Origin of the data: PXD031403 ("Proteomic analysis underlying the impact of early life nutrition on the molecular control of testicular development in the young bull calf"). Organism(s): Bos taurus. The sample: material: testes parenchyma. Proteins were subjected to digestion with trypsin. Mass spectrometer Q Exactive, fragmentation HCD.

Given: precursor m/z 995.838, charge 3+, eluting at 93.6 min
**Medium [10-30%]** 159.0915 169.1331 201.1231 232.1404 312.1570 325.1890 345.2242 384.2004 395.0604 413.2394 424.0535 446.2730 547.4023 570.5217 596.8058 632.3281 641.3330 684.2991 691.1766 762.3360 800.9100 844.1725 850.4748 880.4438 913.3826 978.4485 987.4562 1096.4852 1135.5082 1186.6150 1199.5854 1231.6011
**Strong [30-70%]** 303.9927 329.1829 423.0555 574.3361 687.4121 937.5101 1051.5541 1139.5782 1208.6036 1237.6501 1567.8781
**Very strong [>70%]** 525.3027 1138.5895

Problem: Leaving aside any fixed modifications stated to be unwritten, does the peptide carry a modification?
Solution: Yes. On the peptide: oxidation on M7.

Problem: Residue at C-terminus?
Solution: The residue is arginine (R).

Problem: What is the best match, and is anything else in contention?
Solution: TVQPVPM(+15.99)GPDGLPVDASAVSNSYIQTLGR - 99%

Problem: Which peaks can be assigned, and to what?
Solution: 201.1231 -> b2; 232.1404 -> y2; 312.1570 -> b3-17; 325.1890 -> internal VQP; 329.1829 -> b3; 345.2242 -> y3; 446.2730 -> y4; 525.3027 -> b5; 574.3361 -> y5; 687.4121 -> y6; 850.4748 -> y7; 880.4438 -> y17-18^2+; 937.5101 -> y8; 1051.5541 -> y9; 1138.5895 -> y10; 1208.6036 -> b12; 1237.6501 -> y11

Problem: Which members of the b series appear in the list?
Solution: b2, b3, b5 and b12.